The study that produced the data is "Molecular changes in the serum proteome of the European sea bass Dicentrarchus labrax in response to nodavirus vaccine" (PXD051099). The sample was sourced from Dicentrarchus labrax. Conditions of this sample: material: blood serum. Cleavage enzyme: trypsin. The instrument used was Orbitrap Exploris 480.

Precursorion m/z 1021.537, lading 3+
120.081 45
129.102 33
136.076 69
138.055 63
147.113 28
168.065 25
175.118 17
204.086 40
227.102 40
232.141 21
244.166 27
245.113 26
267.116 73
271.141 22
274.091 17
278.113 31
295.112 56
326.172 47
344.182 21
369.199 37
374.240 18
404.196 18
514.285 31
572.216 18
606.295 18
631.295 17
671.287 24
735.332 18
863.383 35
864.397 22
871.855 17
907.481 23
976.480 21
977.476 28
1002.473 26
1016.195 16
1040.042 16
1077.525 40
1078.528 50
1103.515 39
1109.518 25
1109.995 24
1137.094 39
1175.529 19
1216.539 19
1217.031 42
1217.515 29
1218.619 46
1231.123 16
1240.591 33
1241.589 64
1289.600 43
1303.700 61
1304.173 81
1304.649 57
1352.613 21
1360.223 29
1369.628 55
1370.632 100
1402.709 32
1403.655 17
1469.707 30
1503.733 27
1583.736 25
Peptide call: [Acetyl]-TTVLGLYGHYIRPQVGNYLSDAIDNIK, probability 0.40
Labelled peaks: 147.113 -> y1; 374.240 -> y3; 1040.042 -> y18^2; 1137.094 -> y20^2; 1218.619 -> y21^2; 1360.223 -> y24^2; 245.113 -> b2; 344.182 -> b3; 514.285 -> b5; 1231.123 -> b22^2; 129.102 -> y1-H2O; 1304.649 -> y12-H2O; 227.102 -> b2-H2O; 326.172 -> b3-H2O; 271.141 -> int VGN; 136.076 -> imm(Y)